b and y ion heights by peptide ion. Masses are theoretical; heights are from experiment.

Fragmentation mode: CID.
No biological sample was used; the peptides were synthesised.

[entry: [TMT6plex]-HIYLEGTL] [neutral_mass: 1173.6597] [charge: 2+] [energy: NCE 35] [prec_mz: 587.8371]
Ion m/z|Int.|annotation
233.150|5|y2
290.171|4|y3
367.229|2|b1
378.734|11|b4++
419.214|6|y4
443.255|51|b5++
471.766|60|b6++
480.313|16|b2
522.290|100|b7++
532.298|28|y5
643.377|25|b3
695.361|6|y6
756.461|40|b4
808.445|1|y7
885.503|36|b5
942.525|15|b6
1043.572|2|b7

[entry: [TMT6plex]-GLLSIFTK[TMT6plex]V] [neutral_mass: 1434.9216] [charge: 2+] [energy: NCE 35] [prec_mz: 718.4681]
Ion m/z|Int.|annotation
287.192|15|b1
400.276|36|b2
475.344|16|y2
513.360|38|b3
518.834|1|y7++
575.376|2|y8++
576.392|29|y3
600.392|44|b4
659.929|100|b8++
723.460|30|y4
836.544|25|y5
860.544|20|b6
923.576|57|y6
961.592|12|b7
1036.660|32|y7
1149.745|6|y8

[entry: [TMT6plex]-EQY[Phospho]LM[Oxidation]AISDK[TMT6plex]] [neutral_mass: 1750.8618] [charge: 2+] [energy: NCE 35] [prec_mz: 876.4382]
Ion m/z|Int.|annotation
359.213|18|b1
376.276|100|y1
487.271|9|b2
491.303|11|y2
578.335|60|y3
691.419|26|y4
730.301|16|b3
762.456|24|y5
909.491|8|y6
990.421|13|b5
1022.575|5|y7
1061.458|13|b6
1174.542|40|b7
1261.574|4|b8
1265.605|8|y8
1376.601|80|b9
1393.664|1|y9

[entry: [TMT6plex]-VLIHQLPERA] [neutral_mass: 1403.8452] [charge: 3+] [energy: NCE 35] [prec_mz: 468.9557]
Ion m/z|Int.|annotation
236.629|7|y4++
246.156|8|y2
329.239|1|b1
346.736|42|b4++
357.201|2|y6++
375.199|2|y3
410.766|100|b5++
425.730|17|y7++
442.323|8|b2
472.251|5|y4
555.407|52|b3
580.355|5|b8++
585.336|43|y5
692.466|27|b4
713.394|33|y6

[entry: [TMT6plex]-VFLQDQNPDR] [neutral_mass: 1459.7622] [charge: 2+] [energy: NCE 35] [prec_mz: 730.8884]
Ion m/z|Int.|annotation
290.146|1|y2
329.239|18|b1
387.199|6|y3
476.307|14|b2
501.242|4|y4
566.773|1|y9++
589.391|14|b3
629.300|80|y5
717.450|12|b4
744.327|5|y6
832.477|100|b5
872.386|9|y7
960.535|8|b6
985.470|12|y8
1074.578|20|b7
1132.538|31|y9
1286.658|22|b9

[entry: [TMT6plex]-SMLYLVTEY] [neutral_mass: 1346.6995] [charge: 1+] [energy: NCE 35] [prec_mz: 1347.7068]
Ion m/z|Int.|annotation
448.243|6|b2
561.327|20|b3
724.390|47|b4
837.474|74|b5
936.543|100|b6
1037.590|35|b7
1166.633|52|b8

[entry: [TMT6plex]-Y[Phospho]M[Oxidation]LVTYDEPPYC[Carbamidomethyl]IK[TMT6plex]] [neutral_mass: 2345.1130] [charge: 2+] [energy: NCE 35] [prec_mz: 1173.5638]
Ion m/z|Int.|annotation
376.276|11|y1
473.200|5|b1
489.360|5|y2
620.235|4|b2
649.390|6|y3
733.319|7|b3
757.874|7|y10++
807.408|2|y11++
812.454|2|y4
832.388|18|b4
909.507|12|y5
933.435|3|b5
937.468|2|y13++
1006.559|100|y6
1096.499|6|b6
1135.602|62|y7
1211.526|59|b7
1250.629|18|y8
1340.568|44|b8
1413.692|11|y9
1514.740|22|y10
1613.808|4|y11
1697.737|3|b11
1857.768|1|b12
1873.928|1|y13
1970.852|7|b13

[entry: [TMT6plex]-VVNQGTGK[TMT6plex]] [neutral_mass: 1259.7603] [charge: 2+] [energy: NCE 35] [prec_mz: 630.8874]
Ion m/z|Int.|annotation
329.239|72|b1
376.276|33|y1
417.238|7|y6++
428.307|59|b2
433.297|39|y2
466.772|6|y7++
534.345|24|y3
542.350|45|b3
591.366|62|y4
670.409|42|b4
719.425|18|y5
727.430|13|b5
828.478|19|b6
833.468|56|y6
885.499|7|b7
932.536|100|y7

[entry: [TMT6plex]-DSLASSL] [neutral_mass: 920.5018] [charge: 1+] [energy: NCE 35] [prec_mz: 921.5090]
Ion m/z|Int.|annotation
345.197|25|b1
432.229|35|b2
545.313|70|b3
616.350|100|b4
703.382|77|b5
790.414|55|b6

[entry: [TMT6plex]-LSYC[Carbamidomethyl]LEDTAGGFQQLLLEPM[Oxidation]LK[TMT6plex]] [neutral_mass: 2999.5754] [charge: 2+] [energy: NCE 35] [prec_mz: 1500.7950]
Ion m/z|Int.|annotation
430.286|3|b2
489.360|8|y2
593.350|5|b3
636.395|6|y3
733.448|100|y4
753.380|17|b4
802.968|5|y11++
831.479|8|y12++
862.491|29|y5
866.464|11|b5
975.575|28|y6
995.507|35|b6
1003.545|11|y16++
1068.066|14|y17++
1088.659|32|y7
1110.534|100|b7
1124.608|3|y18++
1201.743|15|y8
1204.624|5|y19++
1211.582|37|b8
1282.619|45|b9
1286.155|11|y20++
1329.801|18|y9
1339.640|35|b10
1396.662|25|b11
1457.860|46|y10
1543.730|20|b12
1604.928|8|y11
1661.950|9|y12
1671.789|20|b13
1718.971|20|y13
1790.008|9|y14
1799.847|25|b14
1891.056|18|y15
1912.931|42|b15

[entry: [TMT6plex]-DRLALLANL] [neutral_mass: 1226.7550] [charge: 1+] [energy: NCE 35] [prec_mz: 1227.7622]
Ion m/z|Int.|annotation
501.298|4|b2
614.382|1|b3
685.419|3|b4
798.503|4|b5
883.572|100|y8
911.588|6|b6
982.625|8|b7
1096.668|22|b8

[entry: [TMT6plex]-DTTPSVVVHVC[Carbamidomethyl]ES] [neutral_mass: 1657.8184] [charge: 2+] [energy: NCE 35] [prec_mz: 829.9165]
Ion m/z|Int.|annotation
345.197|21|b1
395.123|7|y3
415.197|4|y7++
494.192|4|y4
547.292|11|b3
583.324|75|b9++
631.250|43|y5
632.859|61|b10++
644.345|7|b4
657.822|11|y12++
712.874|54|b11++
730.319|36|y6
731.377|18|b5
777.395|86|b12++
929.514|54|b7
1028.583|100|b8
1112.541|11|y10
1165.641|21|b9
1264.710|7|b10
1314.636|11|y12

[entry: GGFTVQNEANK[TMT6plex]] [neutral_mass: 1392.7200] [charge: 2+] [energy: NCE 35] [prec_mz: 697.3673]
Ion m/z|Int.|annotation
262.119|1|b3
363.166|6|b4
376.276|66|y1
402.724|2|y5++
462.235|21|b5
466.754|8|y6++
490.319|62|y2
516.288|11|y7++
561.356|94|y3
566.812|19|y8++
590.293|21|b6
640.346|20|y9++
668.857|24|y10++
690.398|18|y4
704.336|2|b7
804.441|85|y5
833.379|25|b8
904.416|16|b9
932.500|100|y6
1018.459|16|b10
1031.568|19|y7
1132.616|3|y8